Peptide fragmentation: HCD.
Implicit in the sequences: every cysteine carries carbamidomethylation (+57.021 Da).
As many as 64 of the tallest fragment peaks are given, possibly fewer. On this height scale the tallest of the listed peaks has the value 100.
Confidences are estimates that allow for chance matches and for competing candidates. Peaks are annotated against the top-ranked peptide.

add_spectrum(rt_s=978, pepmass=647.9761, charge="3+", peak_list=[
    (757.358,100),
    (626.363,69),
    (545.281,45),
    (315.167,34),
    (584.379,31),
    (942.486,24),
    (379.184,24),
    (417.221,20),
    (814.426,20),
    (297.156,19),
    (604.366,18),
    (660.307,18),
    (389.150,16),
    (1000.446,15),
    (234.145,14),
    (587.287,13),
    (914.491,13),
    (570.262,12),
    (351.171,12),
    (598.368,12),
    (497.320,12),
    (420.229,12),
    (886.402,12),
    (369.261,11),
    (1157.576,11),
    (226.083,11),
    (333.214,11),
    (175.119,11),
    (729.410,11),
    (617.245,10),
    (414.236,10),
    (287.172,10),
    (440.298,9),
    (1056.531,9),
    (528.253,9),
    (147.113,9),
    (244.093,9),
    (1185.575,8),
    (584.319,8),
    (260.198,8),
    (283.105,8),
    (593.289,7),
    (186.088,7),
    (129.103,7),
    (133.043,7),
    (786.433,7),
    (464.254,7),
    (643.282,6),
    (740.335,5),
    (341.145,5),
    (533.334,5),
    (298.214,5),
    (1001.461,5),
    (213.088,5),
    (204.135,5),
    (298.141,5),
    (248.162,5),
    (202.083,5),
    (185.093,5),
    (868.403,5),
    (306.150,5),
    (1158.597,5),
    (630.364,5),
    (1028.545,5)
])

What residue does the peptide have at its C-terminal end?
R, that is, arginine.

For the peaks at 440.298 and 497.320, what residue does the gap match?
The two peaks differ by 57.022; this matches glycine (G), residue mass 57.021.

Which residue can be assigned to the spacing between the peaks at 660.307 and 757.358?
The gap amounts to 97.051; the matching residue is proline (P) at residue mass 97.053.

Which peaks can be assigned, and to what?
y1 (175.119) | int PD-CO (185.093) | int GQ (186.088) | int PD (213.088) | int NE-H2O (226.083) | int NE (244.093) | int NEP (341.145) | b3 (369.261) | y7²⁺ (379.184) | int AGEM (389.150) | y4 (417.221) | b4 (440.298) | b5 (497.320) | y5-NH3 (528.253) | y5 (545.281) | b11²⁺ (593.289) | a6 (598.368) | b6 (626.363) | y6-NH3 (643.282) | y6 (660.307) | y7-NH3 (740.335) | y7 (757.358) | a8 (786.433) | b8 (814.426) | y8 (886.402) | a9 (914.491) | b9 (942.486) | y9 (1000.446) | b10 (1056.531) | a11 (1157.576) | b11 (1185.575)

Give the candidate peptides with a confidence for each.
RLVAGEMGQNEPDQGGQR [99%]

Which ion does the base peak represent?
Peak at m/z 757.358, assigned y7: the last 7 residues (PDQGGQR), charge 1+.

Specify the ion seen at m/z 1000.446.
That peak, m/z 1000.446, is y9: the last 9 residues (NEPDQGGQR), charge 1+.

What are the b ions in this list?
b3, b4, b5, b6, b8, b9, b10 and b11.